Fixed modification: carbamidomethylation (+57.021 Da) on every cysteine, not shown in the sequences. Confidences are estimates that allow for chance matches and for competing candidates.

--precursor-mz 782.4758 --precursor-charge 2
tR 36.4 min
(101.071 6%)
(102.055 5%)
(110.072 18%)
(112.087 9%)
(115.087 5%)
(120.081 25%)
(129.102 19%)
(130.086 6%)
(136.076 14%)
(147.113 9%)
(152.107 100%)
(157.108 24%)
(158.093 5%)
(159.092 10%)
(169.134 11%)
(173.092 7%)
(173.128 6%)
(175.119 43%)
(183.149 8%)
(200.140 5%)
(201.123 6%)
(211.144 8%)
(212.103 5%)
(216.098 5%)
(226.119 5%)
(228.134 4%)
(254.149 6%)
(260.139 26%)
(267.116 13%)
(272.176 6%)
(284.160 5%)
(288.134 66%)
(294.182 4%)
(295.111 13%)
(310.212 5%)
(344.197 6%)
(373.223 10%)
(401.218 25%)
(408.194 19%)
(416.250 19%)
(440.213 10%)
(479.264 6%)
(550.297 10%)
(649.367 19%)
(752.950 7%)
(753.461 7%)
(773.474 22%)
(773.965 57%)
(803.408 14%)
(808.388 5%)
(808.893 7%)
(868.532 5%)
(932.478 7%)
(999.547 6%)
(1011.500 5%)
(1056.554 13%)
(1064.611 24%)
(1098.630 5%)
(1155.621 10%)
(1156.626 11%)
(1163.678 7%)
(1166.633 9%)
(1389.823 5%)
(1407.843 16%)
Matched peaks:
- prec-NH3²⁺, 773.965
- y1, 175.119
- y1-H2O, 157.108
- prec-H2O²⁺, 773.474
- y12, 1407.843
- R-NH3 immonium, 112.087
- b10, 1163.678
- y8, 999.547
- b12, 1389.823
- y1-NH3, 158.093
- y9, 1098.630
- y7, 868.532
Possible sequences:
#1 RPLVVMSPK[Crotonyl]SLLR: almost certain
Mods: crotonylation on K9; Chemical formula: C71H126N20O17S; Share of listed intensity explained: 23%; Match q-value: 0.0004; Source protein: 2-oxoglutarate dehydrogenase E1 component (sucA, P0AFG5); Position in protein: 771-783; Species: Escherichia coli; Neutral mass: 1562.937 Da; Order not shown by the fragments: P2-V4, S7-S10

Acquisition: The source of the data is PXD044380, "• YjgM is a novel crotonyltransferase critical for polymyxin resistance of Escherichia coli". The sample was prepared from Escherichia coli. Recorded for this sample: material: whole-cell protein; genotype: wild type; extract: crotonyl-lysine peptide enrichment. The proteins underwent trypsin digestion. Measured on Q Exactive (HCD).